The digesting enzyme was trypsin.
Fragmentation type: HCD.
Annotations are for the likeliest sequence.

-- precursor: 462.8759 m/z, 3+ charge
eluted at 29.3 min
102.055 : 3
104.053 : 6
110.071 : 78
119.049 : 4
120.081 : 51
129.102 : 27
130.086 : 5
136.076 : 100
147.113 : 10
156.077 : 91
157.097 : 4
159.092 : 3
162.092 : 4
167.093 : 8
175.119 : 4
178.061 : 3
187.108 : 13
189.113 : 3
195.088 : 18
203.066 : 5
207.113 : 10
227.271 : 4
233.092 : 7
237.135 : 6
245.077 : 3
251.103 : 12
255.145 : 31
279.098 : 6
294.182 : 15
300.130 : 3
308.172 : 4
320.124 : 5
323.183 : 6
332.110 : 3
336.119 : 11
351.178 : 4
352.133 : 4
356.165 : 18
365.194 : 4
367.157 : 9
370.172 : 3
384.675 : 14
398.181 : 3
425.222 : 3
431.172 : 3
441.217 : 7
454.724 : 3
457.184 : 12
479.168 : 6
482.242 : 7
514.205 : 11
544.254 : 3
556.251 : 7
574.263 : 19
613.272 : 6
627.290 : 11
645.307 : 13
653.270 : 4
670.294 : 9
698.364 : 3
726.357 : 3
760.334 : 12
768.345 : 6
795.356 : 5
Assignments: 102.055: imm. E | 104.053: imm. M | 110.071: imm. H | 120.081: imm. F | 156.077: y1 | 195.088: y2-H2O | 207.113: a2 | 300.130: y3 | 308.172: internal GHL | 332.110: internal SDE | 365.194: internal IGGH | 398.181: y8²⁺ | 431.172: y4 | 454.724: y9²⁺ | 544.254: y5 | 795.356: y8
Proposed sequence: FSDEIGGHLMSGH, almost certain
Mods: none | Molecular formula: C59H87N17O20S | Calculated monoisotopic mass: 1385.6034 Da | Error: +1.8 ppm | Backbone bonds with an ion: 6 of 12 | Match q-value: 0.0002 | Observed mass: 1385.606 Da | Termini: one end was not made by the enzyme | Residues the ladder does not order: F1-E4, G6-H8, S11-G12